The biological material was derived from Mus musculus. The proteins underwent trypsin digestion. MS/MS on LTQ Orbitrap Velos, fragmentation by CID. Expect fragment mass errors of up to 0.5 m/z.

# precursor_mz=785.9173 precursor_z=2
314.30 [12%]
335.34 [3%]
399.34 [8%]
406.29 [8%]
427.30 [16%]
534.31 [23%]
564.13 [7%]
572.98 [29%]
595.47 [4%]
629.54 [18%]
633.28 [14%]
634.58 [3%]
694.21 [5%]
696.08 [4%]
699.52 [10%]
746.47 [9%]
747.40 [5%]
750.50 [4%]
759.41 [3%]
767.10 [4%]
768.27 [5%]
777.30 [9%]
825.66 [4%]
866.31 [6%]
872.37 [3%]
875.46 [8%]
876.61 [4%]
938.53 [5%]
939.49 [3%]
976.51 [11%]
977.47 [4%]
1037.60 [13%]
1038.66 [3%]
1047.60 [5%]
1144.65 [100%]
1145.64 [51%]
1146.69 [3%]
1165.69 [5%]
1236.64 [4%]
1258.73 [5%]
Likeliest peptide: LAELPATELVQAC(cam)R (firm)
Calculated mass: 1569.8185 Da; Explained intensity: 83%; Bond coverage: 10 of 13; Measured neutral mass: 1569.820 Da; Cleavage: one end was not made by the enzyme
Fragment annotation:
314.30 [12%] "b3+"
335.34 [3%] "y2+"
399.34 [8%] "a4+"
406.29 [8%] "y3+"
427.30 [16%] "b4+"
534.31 [23%] "y4+"
564.13 [7%] "unassigned"
572.98 [29%] "y10++"
595.47 [4%] "b6+"
629.54 [18%] "y11++"
633.28 [14%] "y5+"
634.58 [3%] "unassigned"
694.21 [5%] "unassigned"
696.08 [4%] "unassigned"
699.52 [10%] "unassigned"
746.47 [9%] "y6+"
747.40 [5%] "y6+ isotope"
750.50 [4%] "unassigned"
759.41 [3%] "unassigned"
767.10 [4%] "unassigned"
768.27 [5%] "unassigned"
777.30 [9%] "unassigned"
825.66 [4%] "unassigned"
866.31 [6%] "unassigned"
872.37 [3%] "unassigned"
875.46 [8%] "y7+"
876.61 [4%] "y7+ isotope"
938.53 [5%] "b9+"
939.49 [3%] "b9+ isotope"
976.51 [11%] "y8+"
977.47 [4%] "y8+ isotope"
1037.60 [13%] "b10+"
1038.66 [3%] "b10+ isotope"
1047.60 [5%] "y9+"
1144.65 [100%] "y10+"
1145.64 [51%] "y10+ isotope"
1146.69 [3%] "unassigned"
1165.69 [5%] "b11+"
1236.64 [4%] "b12+"
1258.73 [5%] "unassigned"